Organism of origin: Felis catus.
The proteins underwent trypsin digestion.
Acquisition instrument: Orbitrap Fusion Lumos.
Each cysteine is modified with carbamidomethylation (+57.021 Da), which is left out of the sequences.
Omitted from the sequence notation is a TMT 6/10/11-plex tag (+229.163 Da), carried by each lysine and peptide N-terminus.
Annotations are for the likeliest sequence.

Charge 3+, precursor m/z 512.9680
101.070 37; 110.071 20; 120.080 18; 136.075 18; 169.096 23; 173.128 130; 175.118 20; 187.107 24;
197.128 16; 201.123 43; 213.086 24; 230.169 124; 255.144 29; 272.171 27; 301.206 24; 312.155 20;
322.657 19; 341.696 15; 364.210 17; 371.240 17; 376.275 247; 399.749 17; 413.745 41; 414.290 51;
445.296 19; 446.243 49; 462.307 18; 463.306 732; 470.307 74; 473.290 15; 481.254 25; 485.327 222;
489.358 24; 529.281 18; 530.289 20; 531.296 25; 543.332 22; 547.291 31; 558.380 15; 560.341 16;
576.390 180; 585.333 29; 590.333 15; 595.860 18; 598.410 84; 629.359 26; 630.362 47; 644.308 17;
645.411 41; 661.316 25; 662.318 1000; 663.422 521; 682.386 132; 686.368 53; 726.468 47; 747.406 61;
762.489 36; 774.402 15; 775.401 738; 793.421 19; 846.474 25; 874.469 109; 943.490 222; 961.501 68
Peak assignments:
- 376.275: y1 +K
- 463.306: y2 +S
- 576.390: y3 +L
- 663.422: y4 +S
- 762.489: y5 +V
- 446.243: b2 +TD
- 547.291: b3 +T
- 662.318: b4 +D
- 775.401: b5 +L
- 874.469: b6 +V
- 961.501: b7 +S
- 445.296: y2-H2O
- 558.380: y3-H2O
- 645.411: y4-H2O
- 529.281: b3-H2O
- 644.308: b4-H2O
- 943.490: b7-H2O
- 747.406: a5
- 846.474: a6
- 169.096: internal VS-H2O
- 173.128: internal SL-CO
- 187.107: internal VS
- 201.123: internal SL
- 230.169: whole tag
Suggested sequence: TDTDLVSLSK [99%]
Formula: C61[13C]8H119N13[15N]2O23; Monoisotopic mass: 1535.8812 Da; Mass error: +0.6 ppm; Neutral mass: 1535.882 Da; Order taken from the database: T1-D2